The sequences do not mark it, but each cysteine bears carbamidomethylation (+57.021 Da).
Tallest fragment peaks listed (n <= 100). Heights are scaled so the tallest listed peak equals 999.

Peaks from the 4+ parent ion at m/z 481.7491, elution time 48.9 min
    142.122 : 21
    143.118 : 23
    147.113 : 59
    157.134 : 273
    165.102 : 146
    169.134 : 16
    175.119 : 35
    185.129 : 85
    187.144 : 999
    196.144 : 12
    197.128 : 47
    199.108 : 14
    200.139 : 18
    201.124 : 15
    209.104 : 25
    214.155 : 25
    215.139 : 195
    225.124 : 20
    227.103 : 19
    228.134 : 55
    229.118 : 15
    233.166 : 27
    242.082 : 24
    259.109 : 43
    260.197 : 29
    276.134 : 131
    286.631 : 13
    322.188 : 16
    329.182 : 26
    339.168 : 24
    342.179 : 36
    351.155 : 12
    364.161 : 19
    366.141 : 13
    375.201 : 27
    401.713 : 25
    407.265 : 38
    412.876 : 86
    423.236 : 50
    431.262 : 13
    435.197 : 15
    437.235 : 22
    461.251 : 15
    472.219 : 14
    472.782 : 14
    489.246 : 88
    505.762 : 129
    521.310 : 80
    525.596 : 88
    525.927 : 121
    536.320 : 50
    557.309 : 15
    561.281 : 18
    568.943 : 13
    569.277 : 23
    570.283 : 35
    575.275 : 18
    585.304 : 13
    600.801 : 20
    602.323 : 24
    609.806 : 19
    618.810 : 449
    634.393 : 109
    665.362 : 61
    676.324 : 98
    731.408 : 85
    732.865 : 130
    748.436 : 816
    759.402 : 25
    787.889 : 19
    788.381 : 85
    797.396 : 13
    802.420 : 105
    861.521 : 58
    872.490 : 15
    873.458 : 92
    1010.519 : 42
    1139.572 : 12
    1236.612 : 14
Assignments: y1 +R (175.119); y2 +F (322.188); y3 +T (423.236); y4 +L (536.320); y5 +E (665.362); y6 +H (802.420); y6++ (401.713); y7 +A (873.458); y7++ (437.235); y8 +H (1010.519); y8++ (505.762); y9++ +E (570.283); y10 +P (1236.612); y10++ (618.810); y10+++ (412.876); y11++ +D (676.324); y12++ +L (732.865); b2 +AL (185.129); y9-H2O++ (561.281); y10-H2O++ (609.806); y13-H2O++ (787.889); y13-NH3++ (788.381); a2 (157.134); PEH internal (364.161); PEHA internal (435.197)
Proposed peptides:
1) ALFQLDPEHAHELTFR | 99%
Modifications: none
Formula: C88H130N24O25
Calculated monoisotopic mass: 1922.9639 Da
Precursor mass error: +1.8 ppm
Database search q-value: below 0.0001
From protein: Dihydroorotate dehydrogenase (quinone) (pyrD, Q7N617)
Organism: Photorhabdus laumondii
Neutral mass: 1922.967 Da
Residues whose order the peaks leave open: A1-L2, F3-Q4
Apparently also in the isolation window: TLNLNFIK [z=2] - y1 (147.113); b2 (215.139); y2 (260.197); b3 (329.182); y3 (407.265); y4 (521.310); y5 (634.393); y6 (748.436); y7 (861.521)

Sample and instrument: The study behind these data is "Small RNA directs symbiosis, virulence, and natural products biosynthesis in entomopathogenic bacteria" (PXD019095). The sample originates from Photorhabdus laumondii. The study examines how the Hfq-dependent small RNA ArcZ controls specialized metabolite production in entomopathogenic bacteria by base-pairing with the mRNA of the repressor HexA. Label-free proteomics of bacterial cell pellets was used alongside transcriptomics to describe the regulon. The protease used was trypsin. The instrument was Q Exactive.